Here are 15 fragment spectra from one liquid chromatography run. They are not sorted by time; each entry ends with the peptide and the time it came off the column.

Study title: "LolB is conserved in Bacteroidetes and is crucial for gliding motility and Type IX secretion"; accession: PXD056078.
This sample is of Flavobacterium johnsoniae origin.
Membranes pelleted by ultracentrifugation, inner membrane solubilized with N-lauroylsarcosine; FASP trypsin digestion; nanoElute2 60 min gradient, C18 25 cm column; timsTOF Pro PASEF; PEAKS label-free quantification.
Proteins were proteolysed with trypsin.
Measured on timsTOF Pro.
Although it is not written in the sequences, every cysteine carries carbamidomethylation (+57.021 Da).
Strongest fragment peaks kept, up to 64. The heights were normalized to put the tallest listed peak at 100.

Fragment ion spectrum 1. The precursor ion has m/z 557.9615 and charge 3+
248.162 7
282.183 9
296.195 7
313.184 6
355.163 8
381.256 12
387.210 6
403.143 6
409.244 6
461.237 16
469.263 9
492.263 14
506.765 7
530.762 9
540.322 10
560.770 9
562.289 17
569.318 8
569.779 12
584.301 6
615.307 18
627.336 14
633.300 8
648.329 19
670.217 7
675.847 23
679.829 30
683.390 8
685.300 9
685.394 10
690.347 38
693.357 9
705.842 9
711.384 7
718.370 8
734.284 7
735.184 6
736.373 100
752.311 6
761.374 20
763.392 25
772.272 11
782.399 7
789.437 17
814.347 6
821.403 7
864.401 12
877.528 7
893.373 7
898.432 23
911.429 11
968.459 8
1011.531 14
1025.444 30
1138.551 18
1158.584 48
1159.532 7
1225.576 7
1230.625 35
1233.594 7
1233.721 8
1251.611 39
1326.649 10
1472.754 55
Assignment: SILEAFIHAGAANETK - very high, 99%
Ions assigned: 248.162 is y2 | 296.195 is b3-H2O | 461.237 is int LEAF | 562.289 is y5 | 615.307 is y12++ | 648.329 is b13++ | 679.829 is y13++ | 690.347 is y7 | 736.373 is y14++ | 761.374 is y8 | 763.392 is b15++ | 898.432 is y9 | 1011.531 is y10 | 1158.584 is y11
RT: 43.2 min

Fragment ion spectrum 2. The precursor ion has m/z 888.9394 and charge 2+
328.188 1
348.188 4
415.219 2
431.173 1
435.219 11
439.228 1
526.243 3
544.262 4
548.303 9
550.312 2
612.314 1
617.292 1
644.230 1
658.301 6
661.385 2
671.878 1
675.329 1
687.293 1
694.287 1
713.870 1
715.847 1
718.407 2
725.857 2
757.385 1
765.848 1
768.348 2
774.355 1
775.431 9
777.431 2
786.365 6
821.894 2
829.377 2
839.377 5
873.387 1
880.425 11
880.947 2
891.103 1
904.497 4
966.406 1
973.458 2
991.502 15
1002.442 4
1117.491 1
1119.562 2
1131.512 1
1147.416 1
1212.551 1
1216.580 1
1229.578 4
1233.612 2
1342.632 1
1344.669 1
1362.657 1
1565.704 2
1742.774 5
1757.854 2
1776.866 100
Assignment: VLDSENQSEGGILSSNK - very high, 99%
Ions assigned: 328.188 is b3 | 348.188 is y3 | 415.219 is b4 | 435.219 is y4 | 526.243 is b5-H2O | 544.262 is b5 | 548.303 is y5 | 658.301 is b6 | 661.385 is y6 | 718.407 is y7 | 768.348 is b7-H2O | 774.355 is y15-NH3++ | 775.431 is y8 | 786.365 is b7 | 873.387 is b8 | 880.425 is parent-NH3++ | 991.502 is y10 | 1002.442 is b9 | 1119.562 is y11 | 1212.551 is b12-NH3 | 1216.580 is y12-NH3 | 1229.578 is b12 | 1233.612 is y12 | 1342.632 is b13 | 1362.657 is y13 | 1776.866 is parent
RT: 25.8 min

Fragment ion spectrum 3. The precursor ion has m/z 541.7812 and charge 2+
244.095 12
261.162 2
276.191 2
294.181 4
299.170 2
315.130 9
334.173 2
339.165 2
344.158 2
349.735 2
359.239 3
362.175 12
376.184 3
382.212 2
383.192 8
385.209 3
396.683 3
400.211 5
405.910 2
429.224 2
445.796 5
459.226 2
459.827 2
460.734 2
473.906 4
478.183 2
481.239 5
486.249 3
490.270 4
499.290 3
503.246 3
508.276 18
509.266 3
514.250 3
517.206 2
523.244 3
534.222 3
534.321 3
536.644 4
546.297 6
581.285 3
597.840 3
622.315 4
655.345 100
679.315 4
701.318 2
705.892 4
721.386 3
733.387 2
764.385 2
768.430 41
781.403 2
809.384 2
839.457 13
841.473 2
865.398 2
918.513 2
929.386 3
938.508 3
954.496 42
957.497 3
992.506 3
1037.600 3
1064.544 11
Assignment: GADALFDVFK - very high, 99%
Ions assigned: 244.095 is b3 | 261.162 is int LF | 294.181 is y2 | 315.130 is b4 | 376.184 is int LFD | 490.270 is y4-H2O | 508.276 is y4 | 655.345 is y5 | 768.430 is y6 | 954.496 is y8
RT: 48.7 min

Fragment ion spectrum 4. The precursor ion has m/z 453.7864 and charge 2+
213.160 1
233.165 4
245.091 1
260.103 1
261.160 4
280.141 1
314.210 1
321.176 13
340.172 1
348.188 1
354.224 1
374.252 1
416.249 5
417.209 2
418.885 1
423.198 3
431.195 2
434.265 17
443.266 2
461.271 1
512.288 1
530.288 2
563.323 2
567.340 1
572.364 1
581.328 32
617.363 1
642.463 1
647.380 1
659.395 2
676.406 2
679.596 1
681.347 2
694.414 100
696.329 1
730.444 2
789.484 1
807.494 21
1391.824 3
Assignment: VILFLSSK - very high, 99%
Ions assigned: 213.160 is b2 | 233.165 is int LF-CO | 261.160 is int LF | 321.176 is y3 | 416.249 is y4-H2O | 434.265 is y4 | 563.323 is y5-H2O | 581.328 is y5 | 676.406 is y6-H2O | 694.414 is y6 | 789.484 is y7-H2O | 807.494 is y7
RT: 40.0 min

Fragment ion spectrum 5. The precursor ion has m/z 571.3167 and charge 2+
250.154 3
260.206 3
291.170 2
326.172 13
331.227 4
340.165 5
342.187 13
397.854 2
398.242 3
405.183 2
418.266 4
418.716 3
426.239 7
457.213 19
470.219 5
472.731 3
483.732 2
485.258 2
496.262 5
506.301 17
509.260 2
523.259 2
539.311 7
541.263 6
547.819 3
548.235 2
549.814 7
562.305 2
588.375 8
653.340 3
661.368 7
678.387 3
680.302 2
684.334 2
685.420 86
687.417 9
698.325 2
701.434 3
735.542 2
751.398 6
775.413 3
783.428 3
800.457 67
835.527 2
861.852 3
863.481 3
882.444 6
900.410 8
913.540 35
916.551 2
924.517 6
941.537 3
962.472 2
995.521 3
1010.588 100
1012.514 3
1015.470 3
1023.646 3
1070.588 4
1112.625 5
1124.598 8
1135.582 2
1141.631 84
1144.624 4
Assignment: MPIDPGSIALK - very high, 99%
Ions assigned: 326.172 is int PID | 342.187 is b3 | 426.239 is int PGSIA | 457.213 is b4 | 588.375 is y6 | 680.302 is b7-H2O | 685.420 is y7 | 698.325 is b7 | 783.428 is y8-NH3 | 800.457 is y8 | 882.444 is b9 | 913.540 is y9 | 995.521 is b10 | 1010.588 is y10 | 1141.631 is parent
RT: 38.1 min

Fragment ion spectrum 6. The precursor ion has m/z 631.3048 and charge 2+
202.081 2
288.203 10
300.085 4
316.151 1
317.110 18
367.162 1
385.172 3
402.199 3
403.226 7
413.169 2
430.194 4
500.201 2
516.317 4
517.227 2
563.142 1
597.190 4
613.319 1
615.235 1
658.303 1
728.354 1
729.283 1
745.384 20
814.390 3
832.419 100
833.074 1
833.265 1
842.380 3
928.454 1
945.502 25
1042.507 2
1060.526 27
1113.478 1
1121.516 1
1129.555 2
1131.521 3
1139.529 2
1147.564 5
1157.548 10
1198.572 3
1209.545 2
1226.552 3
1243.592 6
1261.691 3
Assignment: NSDISDNLDLR - very high, 99%
Ions assigned: 202.081 is b2 | 288.203 is y2 | 300.085 is b3-NH3 | 316.151 is int SDI | 317.110 is b3 | 402.199 is a4 | 403.226 is y3 | 413.169 is b4-NH3 | 430.194 is b4 | 500.201 is b5-NH3 | 516.317 is y4 | 517.227 is b5 | 615.235 is b6-NH3 | 728.354 is y6-NH3 | 745.384 is y6 | 832.419 is y7 | 945.502 is y8 | 1042.507 is y9-H2O | 1060.526 is y9 | 1129.555 is y10-H2O | 1147.564 is y10
RT: 29.1 min

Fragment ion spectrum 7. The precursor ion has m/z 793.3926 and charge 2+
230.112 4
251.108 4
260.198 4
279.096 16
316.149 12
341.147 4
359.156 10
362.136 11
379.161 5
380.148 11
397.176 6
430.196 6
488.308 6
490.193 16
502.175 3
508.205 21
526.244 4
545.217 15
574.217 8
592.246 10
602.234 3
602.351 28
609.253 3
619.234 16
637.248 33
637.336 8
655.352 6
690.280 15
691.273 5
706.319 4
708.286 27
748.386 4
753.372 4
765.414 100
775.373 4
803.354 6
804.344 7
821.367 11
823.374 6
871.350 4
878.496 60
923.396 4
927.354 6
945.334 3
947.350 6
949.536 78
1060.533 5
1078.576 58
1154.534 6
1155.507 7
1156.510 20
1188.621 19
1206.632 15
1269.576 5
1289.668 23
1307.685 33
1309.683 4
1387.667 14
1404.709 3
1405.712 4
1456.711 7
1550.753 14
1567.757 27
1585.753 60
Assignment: YDTQEAIYNDLLK - very high, 99%
Ions assigned: 230.112 is int TQ | 260.198 is y2 | 279.096 is b2 | 341.147 is int TQE-H2O | 359.156 is int TQE | 362.136 is b3-H2O | 380.148 is b3 | 430.196 is int TQEA | 488.308 is y4 | 490.193 is b4-H2O | 508.205 is b4 | 602.351 is y5 | 609.253 is a5 | 619.234 is b5-H2O | 637.248 is b5 | 690.280 is b6-H2O | 708.286 is b6 | 748.386 is y6-NH3 | 765.414 is y6 | 803.354 is b7-H2O | 804.344 is b7-NH3 | 821.367 is b7 | 878.496 is y7 | 949.536 is y8 | 1078.576 is y9 | 1188.621 is y10-H2O | 1206.632 is y10 | 1289.668 is y11-H2O | 1307.685 is y11 | 1404.709 is y12-H2O | 1405.712 is y12-H2O iso1
RT: 41.9 min

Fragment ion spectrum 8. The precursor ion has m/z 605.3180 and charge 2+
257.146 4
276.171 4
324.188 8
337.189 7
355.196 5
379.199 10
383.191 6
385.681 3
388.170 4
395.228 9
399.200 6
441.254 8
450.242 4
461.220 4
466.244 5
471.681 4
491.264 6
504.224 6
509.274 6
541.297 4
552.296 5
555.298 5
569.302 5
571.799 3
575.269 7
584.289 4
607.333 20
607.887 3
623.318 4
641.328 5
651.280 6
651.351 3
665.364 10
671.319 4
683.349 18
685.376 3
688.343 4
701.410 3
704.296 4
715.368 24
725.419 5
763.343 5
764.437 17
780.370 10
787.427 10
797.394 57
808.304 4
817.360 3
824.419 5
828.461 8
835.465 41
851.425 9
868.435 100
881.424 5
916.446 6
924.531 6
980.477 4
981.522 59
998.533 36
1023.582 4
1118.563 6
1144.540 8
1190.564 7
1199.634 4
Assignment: EVIANNQFFK - very high, 99%
Ions assigned: 276.171 is y2-H2O | 324.188 is b3-H2O | 395.228 is b4-H2O | 399.200 is y6++ | 441.254 is y3 | 491.264 is y8++ | 504.224 is int NNQF | 509.274 is b5-H2O | 569.302 is y4 | 623.318 is b6-H2O | 641.328 is b6 | 683.349 is y5 | 780.370 is y6-NH3 | 797.394 is y6 | 868.435 is y7 | 916.446 is b8 | 981.522 is y8
RT: 33.2 min

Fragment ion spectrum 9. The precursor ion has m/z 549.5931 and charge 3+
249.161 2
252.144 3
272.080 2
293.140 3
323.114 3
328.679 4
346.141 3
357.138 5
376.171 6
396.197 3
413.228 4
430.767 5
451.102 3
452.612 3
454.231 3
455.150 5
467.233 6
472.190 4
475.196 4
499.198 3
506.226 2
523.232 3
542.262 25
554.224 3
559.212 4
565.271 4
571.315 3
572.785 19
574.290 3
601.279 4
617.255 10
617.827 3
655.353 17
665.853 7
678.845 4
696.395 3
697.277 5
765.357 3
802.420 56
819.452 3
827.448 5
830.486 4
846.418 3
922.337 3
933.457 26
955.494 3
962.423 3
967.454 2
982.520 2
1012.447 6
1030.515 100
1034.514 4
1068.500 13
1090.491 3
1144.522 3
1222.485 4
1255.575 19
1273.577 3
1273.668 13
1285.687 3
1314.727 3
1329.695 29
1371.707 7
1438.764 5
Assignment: EMIENPMFIETHR - very high, 99%
Ions assigned: 376.171 is int PMF | 396.197 is y3-NH3 | 413.228 is y3 | 454.231 is int IENP | 467.233 is y7++ | 542.262 is y4 | 572.785 is y9++ | 617.255 is b5 | 655.353 is y5 | 697.277 is b6-NH3 | 802.420 is y6 | 933.457 is y7 | 1030.515 is y8 | 1255.575 is y10-H2O | 1273.577 is y10
RT: 36.3 min

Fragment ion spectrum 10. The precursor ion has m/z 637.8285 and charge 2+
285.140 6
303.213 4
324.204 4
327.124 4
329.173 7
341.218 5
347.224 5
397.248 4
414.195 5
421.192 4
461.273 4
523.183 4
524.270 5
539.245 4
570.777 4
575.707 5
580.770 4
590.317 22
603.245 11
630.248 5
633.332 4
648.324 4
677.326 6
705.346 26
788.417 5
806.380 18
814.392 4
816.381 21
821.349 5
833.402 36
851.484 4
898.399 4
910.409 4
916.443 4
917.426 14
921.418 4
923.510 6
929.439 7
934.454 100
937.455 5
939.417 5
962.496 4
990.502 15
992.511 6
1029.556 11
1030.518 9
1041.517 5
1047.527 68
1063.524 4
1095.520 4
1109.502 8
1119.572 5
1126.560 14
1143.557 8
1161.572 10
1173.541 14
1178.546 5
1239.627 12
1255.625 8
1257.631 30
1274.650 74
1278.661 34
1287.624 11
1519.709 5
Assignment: LNLTQDENLSK - very high, 99%
Ions assigned: 341.218 is b3 | 347.224 is y3 | 461.273 is y4 | 524.270 is y9++ | 590.317 is y5 | 705.346 is y6 | 814.392 is b7 | 816.381 is y7-NH3 | 833.402 is y7 | 910.409 is b8-H2O | 916.443 is y8-H2O | 917.426 is y8-NH3 | 934.454 is y8 | 1030.518 is y9-NH3 | 1041.517 is b9 | 1047.527 is y9 | 1143.557 is y10-H2O | 1161.572 is y10
RT: 25.6 min

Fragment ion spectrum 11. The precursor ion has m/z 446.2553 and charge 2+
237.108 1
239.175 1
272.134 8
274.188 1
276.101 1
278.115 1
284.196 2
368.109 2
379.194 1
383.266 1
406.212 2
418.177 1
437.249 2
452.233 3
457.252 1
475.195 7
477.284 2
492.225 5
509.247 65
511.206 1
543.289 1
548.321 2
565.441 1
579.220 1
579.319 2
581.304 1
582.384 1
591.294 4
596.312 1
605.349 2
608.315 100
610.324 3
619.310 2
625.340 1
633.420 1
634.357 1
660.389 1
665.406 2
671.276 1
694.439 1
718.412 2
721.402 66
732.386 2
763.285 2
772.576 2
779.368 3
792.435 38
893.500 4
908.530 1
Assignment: VAIVGYNR - very high, 99%
Ions assigned: 272.134 is y2-NH3 | 278.115 is int YN | 284.196 is b3 | 383.266 is b4 | 437.249 is parent-H2O++ | 452.233 is y3 | 492.225 is y4-NH3 | 509.247 is y4 | 591.294 is y5-NH3 | 608.315 is y5 | 721.402 is y6 | 792.435 is y7
RT: 22.7 min

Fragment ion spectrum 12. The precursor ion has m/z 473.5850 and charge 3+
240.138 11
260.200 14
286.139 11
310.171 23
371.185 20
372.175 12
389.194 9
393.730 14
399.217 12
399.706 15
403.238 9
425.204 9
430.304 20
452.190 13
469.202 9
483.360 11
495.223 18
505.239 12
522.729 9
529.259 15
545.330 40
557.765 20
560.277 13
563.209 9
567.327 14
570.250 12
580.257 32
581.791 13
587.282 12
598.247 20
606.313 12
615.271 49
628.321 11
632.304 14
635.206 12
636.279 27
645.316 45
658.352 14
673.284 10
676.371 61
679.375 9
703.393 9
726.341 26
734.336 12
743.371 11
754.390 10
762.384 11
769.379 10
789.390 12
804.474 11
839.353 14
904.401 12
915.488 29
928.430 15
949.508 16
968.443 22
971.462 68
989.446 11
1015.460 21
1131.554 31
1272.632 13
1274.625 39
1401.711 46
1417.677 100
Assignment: KQNDEKMDAVLK - very high, 99%
Ions assigned: 240.138 is b2-NH3 | 260.200 is y2 | 286.139 is int DAV | 393.730 is y7-H2O++ | 430.304 is y4 | 469.202 is b4-NH3 | 495.223 is b8++ | 545.330 is y5 | 581.791 is y10++ | 587.282 is a5 | 598.247 is b5-NH3 | 615.271 is b5 | 658.352 is y6-H2O | 676.371 is y6 | 726.341 is b6-NH3 | 743.371 is b6 | 804.474 is y7 | 915.488 is y8-H2O | 989.446 is b8 | 1272.632 is b11
RT: 15.7 min

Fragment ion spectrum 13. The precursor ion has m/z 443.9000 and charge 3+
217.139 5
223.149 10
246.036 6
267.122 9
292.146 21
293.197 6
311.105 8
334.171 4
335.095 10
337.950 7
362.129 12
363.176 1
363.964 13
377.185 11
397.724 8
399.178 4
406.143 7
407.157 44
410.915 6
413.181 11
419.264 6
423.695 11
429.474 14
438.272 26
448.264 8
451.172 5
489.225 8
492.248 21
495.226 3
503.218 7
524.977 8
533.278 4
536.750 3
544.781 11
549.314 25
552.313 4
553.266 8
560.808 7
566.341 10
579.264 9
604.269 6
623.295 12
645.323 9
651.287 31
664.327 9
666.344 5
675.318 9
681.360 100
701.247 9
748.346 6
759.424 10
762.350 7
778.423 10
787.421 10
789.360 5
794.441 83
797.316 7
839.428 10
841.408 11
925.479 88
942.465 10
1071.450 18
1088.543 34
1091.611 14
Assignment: AGLYMIDQYKK - very high, 99%
Ions assigned: 397.724 is y6++ | 407.157 is int DQY | 438.272 is y3 | 544.781 is y8++ | 664.327 is y5-NH3 | 681.360 is y5 | 794.441 is y6 | 925.479 is y7 | 1088.543 is y8
RT: 29.4 min

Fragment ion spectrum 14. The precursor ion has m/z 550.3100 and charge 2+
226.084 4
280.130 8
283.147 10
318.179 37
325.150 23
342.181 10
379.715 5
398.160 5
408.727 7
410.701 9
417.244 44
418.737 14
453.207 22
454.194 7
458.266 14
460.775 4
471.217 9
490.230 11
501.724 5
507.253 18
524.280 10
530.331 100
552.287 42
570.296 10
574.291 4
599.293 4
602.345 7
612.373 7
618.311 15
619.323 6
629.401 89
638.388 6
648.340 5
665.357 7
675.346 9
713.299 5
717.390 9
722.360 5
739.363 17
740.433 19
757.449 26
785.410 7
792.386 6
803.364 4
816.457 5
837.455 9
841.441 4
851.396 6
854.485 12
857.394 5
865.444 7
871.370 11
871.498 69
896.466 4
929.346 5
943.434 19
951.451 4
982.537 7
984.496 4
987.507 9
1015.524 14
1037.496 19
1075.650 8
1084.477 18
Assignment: EVNQVLVNGK - very high, 99%
Ions assigned: 318.179 is y3 | 325.150 is b3-H2O | 417.244 is y4 | 453.207 is b4-H2O | 454.194 is b4-NH3 | 471.217 is b4 | 530.331 is y5 | 552.287 is b5-H2O | 570.296 is b5 | 612.373 is y6-NH3 | 629.401 is y6 | 665.357 is b6-H2O | 740.433 is y7-NH3 | 757.449 is y7 | 854.485 is y8-NH3 | 871.498 is y8 | 896.466 is b8
RT: 19.9 min

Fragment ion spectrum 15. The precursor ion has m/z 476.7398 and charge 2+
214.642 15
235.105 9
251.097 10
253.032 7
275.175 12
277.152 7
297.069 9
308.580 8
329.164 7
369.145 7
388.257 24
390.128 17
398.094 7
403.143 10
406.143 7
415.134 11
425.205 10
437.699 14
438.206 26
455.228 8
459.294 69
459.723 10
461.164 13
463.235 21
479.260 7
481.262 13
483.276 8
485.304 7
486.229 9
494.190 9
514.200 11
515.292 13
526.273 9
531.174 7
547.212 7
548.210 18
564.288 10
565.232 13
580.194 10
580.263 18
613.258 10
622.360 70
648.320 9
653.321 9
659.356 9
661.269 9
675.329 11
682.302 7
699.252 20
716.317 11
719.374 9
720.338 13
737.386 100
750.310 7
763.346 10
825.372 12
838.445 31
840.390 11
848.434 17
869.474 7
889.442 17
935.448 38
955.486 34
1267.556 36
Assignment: NTDYAIQK - very high, 99%
Ions assigned: 275.175 is y2 | 388.257 is y3 | 459.294 is y4 | 494.190 is b4 | 547.212 is b5-H2O | 565.232 is b5 | 622.360 is y5 | 719.374 is y6-H2O | 737.386 is y6 | 838.445 is y7
RT: 14.1 min